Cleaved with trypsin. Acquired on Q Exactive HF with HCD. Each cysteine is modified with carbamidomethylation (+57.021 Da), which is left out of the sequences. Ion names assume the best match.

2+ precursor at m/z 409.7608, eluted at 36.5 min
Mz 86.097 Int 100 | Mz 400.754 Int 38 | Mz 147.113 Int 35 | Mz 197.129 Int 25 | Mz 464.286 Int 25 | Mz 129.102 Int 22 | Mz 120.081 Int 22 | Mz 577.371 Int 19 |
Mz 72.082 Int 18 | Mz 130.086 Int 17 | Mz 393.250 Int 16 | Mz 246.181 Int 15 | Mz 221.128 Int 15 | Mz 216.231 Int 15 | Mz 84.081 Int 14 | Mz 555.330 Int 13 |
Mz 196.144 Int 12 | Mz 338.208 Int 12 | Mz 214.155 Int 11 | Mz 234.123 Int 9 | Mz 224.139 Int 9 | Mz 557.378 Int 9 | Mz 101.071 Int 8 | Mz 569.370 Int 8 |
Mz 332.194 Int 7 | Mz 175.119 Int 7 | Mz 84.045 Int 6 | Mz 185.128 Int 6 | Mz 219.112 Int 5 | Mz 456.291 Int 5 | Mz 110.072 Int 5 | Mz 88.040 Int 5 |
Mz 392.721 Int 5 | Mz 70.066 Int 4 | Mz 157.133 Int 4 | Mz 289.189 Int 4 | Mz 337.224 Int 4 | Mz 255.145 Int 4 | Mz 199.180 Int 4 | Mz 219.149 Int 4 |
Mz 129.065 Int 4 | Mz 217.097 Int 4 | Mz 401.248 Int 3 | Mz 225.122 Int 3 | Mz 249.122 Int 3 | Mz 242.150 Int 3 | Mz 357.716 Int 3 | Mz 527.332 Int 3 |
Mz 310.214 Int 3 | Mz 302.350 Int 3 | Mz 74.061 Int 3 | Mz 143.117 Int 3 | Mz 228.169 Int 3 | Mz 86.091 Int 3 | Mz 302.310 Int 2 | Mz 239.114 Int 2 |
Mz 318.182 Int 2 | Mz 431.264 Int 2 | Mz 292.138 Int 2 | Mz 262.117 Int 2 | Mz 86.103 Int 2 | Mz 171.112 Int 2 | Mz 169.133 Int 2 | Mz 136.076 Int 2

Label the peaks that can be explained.
y1: 147.113
y2: 246.181
y3: 393.250
y4: 464.286
y5: 577.371
y5 2+: 289.189
b2: 242.150
y1-H2O: 129.102
y1-NH3: 130.086
y2-H2O: 228.169
b2-H2O: 224.139
b2-NH3: 225.122
b3-H2O: 337.224
b3-NH3: 338.208
b5-H2O: 555.330
a1: 101.071
a2: 214.155
parent-H2O 2+: 400.754
parent-NH3 2+: 401.248
internal-LA-CO: 157.133
internal-LA: 185.128
internal-AF: 219.112
internal-AFV: 318.182
internal-LAF: 332.194
internal-LAFV: 431.264
Imm-V: 72.082
Imm-Q-NH3: 84.045
Imm-K-NH3: 84.081
Imm-L/I: 86.097
Imm-F: 120.081

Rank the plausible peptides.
{"QLLAFVK": 0.99}

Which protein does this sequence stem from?
Glucose-6-phosphate isomerase (QR46_3070, A0A132NS95), residues 417 to 423.